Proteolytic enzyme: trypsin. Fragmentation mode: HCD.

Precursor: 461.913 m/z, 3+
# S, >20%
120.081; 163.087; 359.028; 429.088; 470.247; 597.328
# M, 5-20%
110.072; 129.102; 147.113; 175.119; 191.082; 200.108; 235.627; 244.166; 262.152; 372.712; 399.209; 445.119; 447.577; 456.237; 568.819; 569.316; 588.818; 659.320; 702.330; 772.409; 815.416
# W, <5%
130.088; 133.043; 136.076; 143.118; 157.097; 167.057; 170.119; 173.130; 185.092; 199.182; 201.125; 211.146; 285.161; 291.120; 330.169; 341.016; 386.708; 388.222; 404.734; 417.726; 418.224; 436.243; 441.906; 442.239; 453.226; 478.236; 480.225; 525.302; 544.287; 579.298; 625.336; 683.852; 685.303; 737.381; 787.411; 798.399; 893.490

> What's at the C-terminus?
Arginine, R.

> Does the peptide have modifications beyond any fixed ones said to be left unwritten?
Yes, the peptide bears carbamylation on the N-terminus.

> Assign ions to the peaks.
y1 +R at 175.119 | y2 +S at 262.152 | y3 +H at 399.209 | y3++ at 200.108 | y4 +A at 470.247 | y4++ at 235.627 | y5 +V at 569.316 | y5++ at 285.161 | y8 +PNL at 893.490 | y9++ +R at 525.302 | y10++ +S at 568.819 | y11++ +G at 597.328 | b1 +(+43.01)-F at 191.082 | b6 at 702.330 | b7 +L at 815.416 | y11-NH3++ at 588.818 | b6-NH3 at 685.303 | a1 at 163.087 | precursor-NH3+++ at 456.237 | imm. H at 110.072 | imm. F at 120.081

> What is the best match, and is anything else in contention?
{"(+43.01)-FGSRPNLVAHSR": 0.99}

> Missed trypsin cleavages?
Zero missed sites.

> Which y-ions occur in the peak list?
y1, y2, y3, y4, y5, y8, y9, y10 and y11.